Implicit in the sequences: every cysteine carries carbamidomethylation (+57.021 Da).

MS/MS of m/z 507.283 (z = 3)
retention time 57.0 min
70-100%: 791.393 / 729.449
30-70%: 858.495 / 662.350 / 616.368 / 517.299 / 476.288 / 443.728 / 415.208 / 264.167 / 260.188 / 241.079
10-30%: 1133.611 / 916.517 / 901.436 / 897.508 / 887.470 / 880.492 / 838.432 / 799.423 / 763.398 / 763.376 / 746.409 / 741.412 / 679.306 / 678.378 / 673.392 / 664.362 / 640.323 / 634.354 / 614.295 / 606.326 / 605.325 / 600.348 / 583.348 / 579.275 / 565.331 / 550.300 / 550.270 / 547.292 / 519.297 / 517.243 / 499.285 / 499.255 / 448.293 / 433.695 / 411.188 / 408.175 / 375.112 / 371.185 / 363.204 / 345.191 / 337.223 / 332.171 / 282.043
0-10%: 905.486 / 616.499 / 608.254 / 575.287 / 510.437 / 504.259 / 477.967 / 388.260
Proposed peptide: KYALEGELVEQIK
ID confidence: 0.99
Modified residues: none
Elemental formula: C69H114N16O22
Calculated monoisotopic mass: 1518.8294 Da
Bond coverage: 8 of 12
Measured neutral mass: 1518.827 Da
Fragment ions: a2 264.167; b3-H2O 345.191; b3 363.204; y3 388.260; a4 448.293; b4 476.288; y4-H2O 499.285; y4 517.299; b5 605.325; y11-NH3^2+ 606.326; y5 616.368; a6 634.354; b6 662.350; y6 729.449; a7 763.398; b7 791.393; y7 858.495; y8-H2O 897.508

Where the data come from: The sample was taken from Flavobacterium johnsoniae. Sample details: medium: CYE medium. Proteins were digested with trypsin. The instrument used was timsTOF Pro.